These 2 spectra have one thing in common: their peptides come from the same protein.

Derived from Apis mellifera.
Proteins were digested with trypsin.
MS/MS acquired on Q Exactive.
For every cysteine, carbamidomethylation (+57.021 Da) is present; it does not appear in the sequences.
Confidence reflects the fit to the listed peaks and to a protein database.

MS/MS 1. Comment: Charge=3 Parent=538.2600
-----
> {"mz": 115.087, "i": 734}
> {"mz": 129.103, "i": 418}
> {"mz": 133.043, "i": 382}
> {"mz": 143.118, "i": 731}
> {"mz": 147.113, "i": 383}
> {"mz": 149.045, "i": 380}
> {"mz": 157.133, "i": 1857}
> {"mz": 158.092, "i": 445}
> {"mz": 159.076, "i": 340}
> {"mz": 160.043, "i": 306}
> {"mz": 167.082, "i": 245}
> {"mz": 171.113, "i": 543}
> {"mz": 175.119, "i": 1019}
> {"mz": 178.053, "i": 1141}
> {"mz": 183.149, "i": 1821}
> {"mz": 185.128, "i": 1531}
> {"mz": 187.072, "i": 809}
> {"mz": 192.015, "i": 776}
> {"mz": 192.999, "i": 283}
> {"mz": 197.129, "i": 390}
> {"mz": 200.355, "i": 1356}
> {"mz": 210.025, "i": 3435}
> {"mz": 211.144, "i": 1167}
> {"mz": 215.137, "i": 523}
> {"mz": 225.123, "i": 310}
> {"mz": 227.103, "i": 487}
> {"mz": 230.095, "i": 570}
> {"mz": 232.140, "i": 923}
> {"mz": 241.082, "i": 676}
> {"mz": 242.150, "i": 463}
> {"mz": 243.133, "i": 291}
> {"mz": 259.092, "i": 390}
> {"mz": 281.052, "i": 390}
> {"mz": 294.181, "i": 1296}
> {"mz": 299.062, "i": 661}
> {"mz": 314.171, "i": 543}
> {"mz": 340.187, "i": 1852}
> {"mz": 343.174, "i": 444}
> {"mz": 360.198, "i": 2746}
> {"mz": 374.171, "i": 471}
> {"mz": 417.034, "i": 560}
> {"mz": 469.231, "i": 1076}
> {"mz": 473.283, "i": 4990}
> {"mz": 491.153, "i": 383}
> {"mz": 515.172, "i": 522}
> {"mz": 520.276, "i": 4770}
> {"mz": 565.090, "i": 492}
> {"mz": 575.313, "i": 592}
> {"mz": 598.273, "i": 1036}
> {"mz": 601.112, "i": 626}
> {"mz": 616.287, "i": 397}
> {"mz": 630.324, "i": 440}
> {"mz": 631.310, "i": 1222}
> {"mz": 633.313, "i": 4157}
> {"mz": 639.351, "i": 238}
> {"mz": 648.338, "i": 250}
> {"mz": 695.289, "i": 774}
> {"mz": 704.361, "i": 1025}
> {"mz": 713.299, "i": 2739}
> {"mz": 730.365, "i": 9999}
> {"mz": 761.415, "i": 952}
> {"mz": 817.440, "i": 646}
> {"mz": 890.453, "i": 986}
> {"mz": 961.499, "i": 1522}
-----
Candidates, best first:
* VAPLEEEDPCIQGR (99%)
Peak assignments:
* 133.043 = imm C(cam)
* 143.118 = a2
* 158.092 = y1-17
* 171.113 = b2
* 175.119 = y1
* 232.140 = y2
* 340.187 = internal PLE
* 343.174 = y3-17
* 360.198 = y3
* 469.231 = internal PLEE
* 473.283 = y4
* 598.273 = internal PLEEE
* 616.287 = y5-17
* 633.313 = y5
* 713.299 = internal PLEEED
* 730.365 = y6

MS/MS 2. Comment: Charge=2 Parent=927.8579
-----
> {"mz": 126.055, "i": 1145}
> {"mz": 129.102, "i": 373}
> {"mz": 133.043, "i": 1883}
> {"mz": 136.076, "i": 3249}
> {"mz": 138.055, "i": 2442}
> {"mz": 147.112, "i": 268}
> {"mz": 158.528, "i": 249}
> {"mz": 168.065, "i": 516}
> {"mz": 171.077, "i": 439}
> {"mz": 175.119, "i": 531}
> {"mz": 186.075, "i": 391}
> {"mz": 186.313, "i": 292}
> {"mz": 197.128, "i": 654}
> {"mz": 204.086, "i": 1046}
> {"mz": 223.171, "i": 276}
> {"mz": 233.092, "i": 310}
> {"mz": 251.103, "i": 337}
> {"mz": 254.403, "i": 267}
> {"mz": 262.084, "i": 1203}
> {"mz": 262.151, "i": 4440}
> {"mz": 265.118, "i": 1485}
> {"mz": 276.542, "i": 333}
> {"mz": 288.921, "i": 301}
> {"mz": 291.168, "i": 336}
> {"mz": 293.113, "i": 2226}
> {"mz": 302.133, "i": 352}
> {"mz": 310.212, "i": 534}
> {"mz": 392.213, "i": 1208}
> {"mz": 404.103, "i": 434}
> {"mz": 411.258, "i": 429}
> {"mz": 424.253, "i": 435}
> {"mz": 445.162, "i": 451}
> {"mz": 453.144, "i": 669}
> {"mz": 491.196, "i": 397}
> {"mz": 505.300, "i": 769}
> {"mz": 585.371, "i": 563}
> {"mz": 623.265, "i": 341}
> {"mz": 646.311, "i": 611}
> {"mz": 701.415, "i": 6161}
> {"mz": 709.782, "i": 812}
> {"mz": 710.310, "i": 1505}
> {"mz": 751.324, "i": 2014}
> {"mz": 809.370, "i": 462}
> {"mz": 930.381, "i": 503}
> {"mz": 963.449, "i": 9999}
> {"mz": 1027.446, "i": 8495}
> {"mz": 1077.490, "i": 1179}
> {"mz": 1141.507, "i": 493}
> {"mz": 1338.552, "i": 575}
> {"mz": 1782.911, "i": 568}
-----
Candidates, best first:
* YECTCNPGYSM[Oxidation]VDSR (99%)
Peak assignments:
* 133.043 = imm C(cam)
* 136.076 = imm Y
* 175.119 = y1
* 262.151 = y2
* 265.118 = a2
* 293.113 = b2
* 302.133 = internal VDS
* 453.144 = b3
* 646.311 = y6-64
* 710.310 = y6
* 930.381 = y8
* 963.449 = y9-64
* 1027.446 = y9
* 1077.490 = y10-64
* 1141.507 = y10

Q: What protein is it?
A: LOW QUALITY PROTEIN: nidogen-2 (LOC408797, A0A7M7L2C4).

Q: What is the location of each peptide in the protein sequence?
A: VAPLEEEDPCIQGR (623-636), YECTCNPGYSMVDSR (1000-1014).

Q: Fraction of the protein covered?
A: That is 29 of 1454 residues, so 2%.